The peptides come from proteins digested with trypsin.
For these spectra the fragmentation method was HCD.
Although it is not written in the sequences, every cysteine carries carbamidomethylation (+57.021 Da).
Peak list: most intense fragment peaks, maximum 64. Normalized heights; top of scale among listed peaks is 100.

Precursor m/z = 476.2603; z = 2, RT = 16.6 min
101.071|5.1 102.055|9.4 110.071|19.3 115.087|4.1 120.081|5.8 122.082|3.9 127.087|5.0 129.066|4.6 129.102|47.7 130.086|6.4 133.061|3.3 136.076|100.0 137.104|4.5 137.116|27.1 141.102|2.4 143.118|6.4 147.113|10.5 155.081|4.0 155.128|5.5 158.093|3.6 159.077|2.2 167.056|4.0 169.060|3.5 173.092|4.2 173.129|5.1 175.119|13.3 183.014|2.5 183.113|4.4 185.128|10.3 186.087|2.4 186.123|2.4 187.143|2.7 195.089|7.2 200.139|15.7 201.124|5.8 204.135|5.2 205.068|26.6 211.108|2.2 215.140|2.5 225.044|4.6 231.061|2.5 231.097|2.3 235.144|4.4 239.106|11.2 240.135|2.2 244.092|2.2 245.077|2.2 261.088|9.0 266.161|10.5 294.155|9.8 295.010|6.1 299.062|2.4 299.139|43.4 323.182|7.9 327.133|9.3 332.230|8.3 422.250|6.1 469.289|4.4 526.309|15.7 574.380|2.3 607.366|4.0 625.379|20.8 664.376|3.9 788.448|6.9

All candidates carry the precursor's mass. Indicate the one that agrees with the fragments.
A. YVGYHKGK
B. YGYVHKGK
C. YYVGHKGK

It is C, YYVGHKGK.

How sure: 99%
Assigned peaks: 110.071 [imm(H)], 129.102 [y1-18], 130.086 [y1-17], 136.076 [imm(Y)], 147.113 [y1], 186.123 [y2-18], 195.089 [int. GH], 204.135 [y2], 235.144 [y4^2], 266.161 [int. HK], 294.155 [int. VGH], 299.139 [a2], 323.182 [int. GHK], 327.133 [b2], 332.230 [y3], 422.250 [int. VGHK], 469.289 [y4], 526.309 [y5], 625.379 [y6], 788.448 [y7]